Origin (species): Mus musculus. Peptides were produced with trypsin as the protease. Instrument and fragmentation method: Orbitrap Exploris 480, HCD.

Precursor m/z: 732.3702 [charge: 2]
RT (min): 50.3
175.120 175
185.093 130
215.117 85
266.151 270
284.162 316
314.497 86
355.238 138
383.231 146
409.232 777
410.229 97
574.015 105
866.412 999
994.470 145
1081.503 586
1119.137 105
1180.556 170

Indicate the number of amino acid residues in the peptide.
Number of residues: 14.

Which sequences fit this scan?
PSVVSQPASSDPHR
Match confidence: probable, 90%

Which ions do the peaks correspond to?
y(8) 866.412; y(3) 409.232; y(10) 1081.503; b(3) 284.162; b(3)-H2O 266.151; y(1) 175.120; b(4) 383.231; y(9) 994.470; a(4) 355.238; b(2) 185.093

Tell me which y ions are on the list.
y1, y3, y8, y9 and y10.